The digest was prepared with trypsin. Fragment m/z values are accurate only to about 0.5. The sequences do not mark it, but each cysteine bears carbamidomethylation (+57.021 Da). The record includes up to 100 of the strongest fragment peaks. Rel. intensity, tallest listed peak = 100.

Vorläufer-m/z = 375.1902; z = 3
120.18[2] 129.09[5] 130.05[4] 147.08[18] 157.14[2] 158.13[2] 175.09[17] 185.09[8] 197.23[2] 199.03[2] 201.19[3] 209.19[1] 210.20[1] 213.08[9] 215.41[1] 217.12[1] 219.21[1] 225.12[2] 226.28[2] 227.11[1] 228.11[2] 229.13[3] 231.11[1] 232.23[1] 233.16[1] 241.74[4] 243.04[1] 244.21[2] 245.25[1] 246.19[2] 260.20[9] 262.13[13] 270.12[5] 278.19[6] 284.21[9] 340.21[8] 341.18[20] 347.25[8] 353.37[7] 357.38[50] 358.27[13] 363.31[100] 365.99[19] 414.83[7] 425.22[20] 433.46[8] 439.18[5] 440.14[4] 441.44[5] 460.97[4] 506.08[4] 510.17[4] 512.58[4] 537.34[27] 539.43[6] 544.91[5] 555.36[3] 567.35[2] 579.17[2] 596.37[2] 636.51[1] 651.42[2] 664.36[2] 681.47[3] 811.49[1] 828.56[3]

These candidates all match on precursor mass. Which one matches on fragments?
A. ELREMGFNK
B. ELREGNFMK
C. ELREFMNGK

It's B: ELREGNFMK.

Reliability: 99%
Marked peaks:
363.31 → y6²⁺
425.22 → y3
341.18 → b6-H2O²⁺
147.08 → y1
260.20 → y2-H2O
213.08 → y3²⁺
284.21 → b5-H2O²⁺
278.19 → y2
539.43 → y4
129.09 → y1-H2O
441.44 → y7²⁺
270.12 → y4²⁺
567.35 → b5-H2O
225.12 → b2-H2O